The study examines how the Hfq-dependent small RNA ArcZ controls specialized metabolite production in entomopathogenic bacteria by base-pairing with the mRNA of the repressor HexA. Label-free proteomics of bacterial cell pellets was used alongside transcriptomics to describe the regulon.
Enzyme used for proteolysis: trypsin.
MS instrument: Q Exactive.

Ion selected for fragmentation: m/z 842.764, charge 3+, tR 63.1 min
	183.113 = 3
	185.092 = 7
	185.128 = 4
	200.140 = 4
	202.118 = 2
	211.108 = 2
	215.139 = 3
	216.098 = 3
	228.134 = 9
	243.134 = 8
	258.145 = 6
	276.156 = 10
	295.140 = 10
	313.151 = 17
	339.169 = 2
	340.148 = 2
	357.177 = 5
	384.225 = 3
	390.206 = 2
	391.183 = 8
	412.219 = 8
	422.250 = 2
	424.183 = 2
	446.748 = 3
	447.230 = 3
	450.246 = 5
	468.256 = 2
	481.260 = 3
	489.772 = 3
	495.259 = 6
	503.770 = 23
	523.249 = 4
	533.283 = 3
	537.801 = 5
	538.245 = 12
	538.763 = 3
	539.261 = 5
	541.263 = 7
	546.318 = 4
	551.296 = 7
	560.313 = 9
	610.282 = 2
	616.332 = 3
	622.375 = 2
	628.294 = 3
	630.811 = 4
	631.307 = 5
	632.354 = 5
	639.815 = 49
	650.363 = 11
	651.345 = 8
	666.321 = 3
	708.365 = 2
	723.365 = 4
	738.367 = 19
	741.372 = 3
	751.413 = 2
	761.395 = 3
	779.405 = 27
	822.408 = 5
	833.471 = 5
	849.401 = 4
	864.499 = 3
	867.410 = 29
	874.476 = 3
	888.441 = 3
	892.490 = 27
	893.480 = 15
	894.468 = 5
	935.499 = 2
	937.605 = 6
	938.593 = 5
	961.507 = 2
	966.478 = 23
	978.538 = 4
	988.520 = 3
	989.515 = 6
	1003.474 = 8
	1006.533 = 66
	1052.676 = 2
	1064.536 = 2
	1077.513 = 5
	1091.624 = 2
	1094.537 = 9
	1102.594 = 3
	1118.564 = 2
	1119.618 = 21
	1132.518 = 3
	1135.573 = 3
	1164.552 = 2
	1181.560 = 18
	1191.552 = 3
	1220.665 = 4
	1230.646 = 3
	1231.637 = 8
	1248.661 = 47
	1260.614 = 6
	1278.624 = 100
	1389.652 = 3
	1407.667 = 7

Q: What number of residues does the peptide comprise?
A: The peptide is 23 residues long.

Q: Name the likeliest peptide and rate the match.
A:
* LAGAHTVELNLEPSQVESLFDEK (99%)

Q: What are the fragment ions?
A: 185.09 [internal PS], 185.13 [b2], 200.14 [internal LN-CO], 215.14 [internal EL-CO], 216.10 [internal SQ], 228.13 [internal LN], 243.13 [internal EL], 258.15 [y2-H2O], 276.16 [y2], 295.14 [internal PSQ-H2O], 313.15 [internal PSQ], 339.17 [internal ELN-H2O], 357.18 [internal ELN], 390.21 [b8++], 391.18 [y3], 412.22 [internal PSQV], 422.25 [a5], 446.75 [b9++], 450.25 [b5], 495.26 [b10-NH3++], 503.77 [b10++], 533.28 [b6-H2O], 538.76 [y9-H2O++], 539.26 [y9-NH3++], 541.26 [internal PSQVE], 551.30 [b6], 560.31 [b11++], 622.38 [a7], 628.29 [internal PSQVES], 630.81 [y11-H2O++], 631.31 [y11-NH3++], 632.35 [b7-H2O], 639.82 [y11++], 650.36 [b7], 708.37 [b14-NH3++], 738.37 [y6], 751.41 [a8], 761.40 [b8-H2O], 779.41 [b8], 849.40 [y7-H2O], 864.50 [a9], 867.41 [y7], 892.49 [b9], 893.48 [b9 iso1], 966.48 [y8], 978.54 [a10], 989.52 [b10-NH3], 1006.53 [b10], 1077.51 [y9-NH3], 1091.62 [a11], 1094.54 [y9], 1102.59 [b11-NH3], 1119.62 [b11], 1164.55 [y10-NH3], 1181.56 [y10], 1220.67 [a12], 1230.65 [b12-H2O], 1231.64 [b12-NH3], 1248.66 [b12], 1260.61 [y11-H2O], 1278.62 [y11], 1389.65 [y12-H2O], 1407.67 [y12]